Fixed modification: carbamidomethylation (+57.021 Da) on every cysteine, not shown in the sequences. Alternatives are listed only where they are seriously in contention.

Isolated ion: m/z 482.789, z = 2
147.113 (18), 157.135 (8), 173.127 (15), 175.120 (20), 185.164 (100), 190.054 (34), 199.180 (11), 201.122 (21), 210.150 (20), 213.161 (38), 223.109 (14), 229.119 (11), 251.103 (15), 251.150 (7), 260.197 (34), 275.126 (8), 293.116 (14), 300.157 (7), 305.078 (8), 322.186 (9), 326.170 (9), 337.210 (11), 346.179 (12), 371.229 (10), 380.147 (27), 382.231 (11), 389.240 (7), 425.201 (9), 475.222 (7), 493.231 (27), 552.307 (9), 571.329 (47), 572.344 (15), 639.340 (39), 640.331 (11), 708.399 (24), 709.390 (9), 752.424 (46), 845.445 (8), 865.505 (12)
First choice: VLISYELK
Reliability: firm, 99%
Mods: none
Cleavages seen: 7 of 7
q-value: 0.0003
Protein: Izumo sperm-egg fusion protein 2 (IZUMO2, Q6UXV1)
Location: 124-131
Organism: Homo sapiens
Annotated peaks: 147.113 y1 | 260.197 y2 | 389.240 y3 | 552.307 y4 | 639.340 y5 | 752.424 y6 | 865.505 y7 | 213.161 b2 | 371.229 y3-18 | 185.164 a2 | 173.127 IS-28 internal | 201.122 IS internal | 223.109 SY-28 internal | 251.103 SY internal | 293.116 YE internal | 380.147 SYE internal | 493.231 ISYE internal

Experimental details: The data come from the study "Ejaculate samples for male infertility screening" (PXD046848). The sample is from Homo sapiens. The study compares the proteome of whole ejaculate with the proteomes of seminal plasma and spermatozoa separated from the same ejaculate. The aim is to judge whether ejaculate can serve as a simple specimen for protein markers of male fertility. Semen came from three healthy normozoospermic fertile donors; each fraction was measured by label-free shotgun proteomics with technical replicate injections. Experimental condition: material: spermatozoa; clinical group: healthy normozoospermic fertile. Protease for the digest: trypsin. The instrument used was Q Exactive HF.